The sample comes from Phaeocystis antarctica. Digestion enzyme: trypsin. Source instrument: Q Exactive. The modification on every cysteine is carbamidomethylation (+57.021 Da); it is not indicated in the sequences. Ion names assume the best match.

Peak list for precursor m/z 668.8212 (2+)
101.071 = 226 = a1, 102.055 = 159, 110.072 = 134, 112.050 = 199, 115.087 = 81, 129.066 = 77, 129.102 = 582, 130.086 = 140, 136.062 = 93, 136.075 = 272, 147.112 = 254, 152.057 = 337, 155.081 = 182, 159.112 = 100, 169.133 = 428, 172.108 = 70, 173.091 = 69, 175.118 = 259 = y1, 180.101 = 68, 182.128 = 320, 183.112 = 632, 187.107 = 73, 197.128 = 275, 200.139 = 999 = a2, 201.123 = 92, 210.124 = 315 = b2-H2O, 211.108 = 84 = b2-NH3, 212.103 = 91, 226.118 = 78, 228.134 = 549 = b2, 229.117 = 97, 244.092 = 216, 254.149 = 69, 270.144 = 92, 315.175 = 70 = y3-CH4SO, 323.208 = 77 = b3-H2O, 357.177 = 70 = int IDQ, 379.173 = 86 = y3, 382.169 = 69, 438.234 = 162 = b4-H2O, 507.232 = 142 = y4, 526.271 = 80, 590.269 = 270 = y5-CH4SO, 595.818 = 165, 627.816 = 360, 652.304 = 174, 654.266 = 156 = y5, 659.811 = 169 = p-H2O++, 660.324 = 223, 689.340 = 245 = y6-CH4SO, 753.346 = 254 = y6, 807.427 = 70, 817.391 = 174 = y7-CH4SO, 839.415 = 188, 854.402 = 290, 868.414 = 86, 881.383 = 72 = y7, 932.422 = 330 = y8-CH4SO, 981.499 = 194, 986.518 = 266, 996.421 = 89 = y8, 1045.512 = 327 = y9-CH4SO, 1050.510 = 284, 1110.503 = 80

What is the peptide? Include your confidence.
QVIDQVM(ox)QGM(ox)R, firm, 99%

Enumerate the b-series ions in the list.
b2.